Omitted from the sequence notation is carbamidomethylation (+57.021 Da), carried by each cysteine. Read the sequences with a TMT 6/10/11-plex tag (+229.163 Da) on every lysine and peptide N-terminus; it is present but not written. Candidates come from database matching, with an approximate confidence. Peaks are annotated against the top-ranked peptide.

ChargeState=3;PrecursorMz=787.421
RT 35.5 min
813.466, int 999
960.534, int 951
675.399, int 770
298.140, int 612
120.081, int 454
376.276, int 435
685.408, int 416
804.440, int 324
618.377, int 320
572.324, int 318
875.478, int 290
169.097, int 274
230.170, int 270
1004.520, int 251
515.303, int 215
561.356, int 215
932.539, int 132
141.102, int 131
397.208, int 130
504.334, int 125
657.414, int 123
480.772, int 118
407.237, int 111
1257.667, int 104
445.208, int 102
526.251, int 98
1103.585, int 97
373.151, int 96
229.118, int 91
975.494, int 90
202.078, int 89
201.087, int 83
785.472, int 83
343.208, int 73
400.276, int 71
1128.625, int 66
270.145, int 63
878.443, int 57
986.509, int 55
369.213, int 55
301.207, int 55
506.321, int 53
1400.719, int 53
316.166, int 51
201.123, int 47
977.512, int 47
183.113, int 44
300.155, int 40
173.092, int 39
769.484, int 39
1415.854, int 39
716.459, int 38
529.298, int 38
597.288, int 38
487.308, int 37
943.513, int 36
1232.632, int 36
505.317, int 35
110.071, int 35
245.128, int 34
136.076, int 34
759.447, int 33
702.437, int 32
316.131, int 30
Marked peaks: y1 = 376.276, y2 = 504.334, y3 = 561.356, y4 = 618.377, y5 = 675.399, y6 = 804.440, y7 = 875.478, y8 = 1004.520, y9 = 1103.585, y10 = 1232.632, y12 = 1400.719, b1 = 301.207, b2 = 400.276, b3 = 515.303, b4 = 572.324, b5 = 685.408, b6 = 813.466, b7 = 960.534, b9 = 1128.625, b10 = 1257.667, y8-H2O = 986.509, b7-NH3 = 943.513, a3 = 487.308, a5 = 657.414, a6 = 785.472, a7 = 932.539, int PA-CO = 141.102, int PA = 169.097, int AE-CO = 173.092, int AE = 201.087, int EV-CO = 201.123, int EV = 229.118, int FP = 245.128, int PAE = 298.140, int AEV = 300.155, int FPA = 316.166, int PAEV = 397.208, int FPAE = 445.208, int PAEVE = 526.251, int PAEVEA = 597.288, imm. F = 120.081, intact tag = 230.170
Rank 1: AVDGIQFPAEVEAEGGGQK
Match confidence: confident, 99%
Runners-up: -
Calculated monoisotopic mass: 2359.2425 Da
Explained intensity: 88%
Cleavages seen: 17 of 18
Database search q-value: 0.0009
Observed mass: 2359.241 Da

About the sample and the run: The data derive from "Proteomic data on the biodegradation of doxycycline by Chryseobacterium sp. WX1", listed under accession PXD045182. Organism: Chryseobacterium sp. P567. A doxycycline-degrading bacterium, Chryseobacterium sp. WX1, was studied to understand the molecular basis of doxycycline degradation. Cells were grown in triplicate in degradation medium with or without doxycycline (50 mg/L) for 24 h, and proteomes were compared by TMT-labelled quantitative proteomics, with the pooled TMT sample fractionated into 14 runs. Proteins were cut into peptides with trypsin. Note that the data were acquired on Orbitrap Exploris 480 with HCD fragmentation.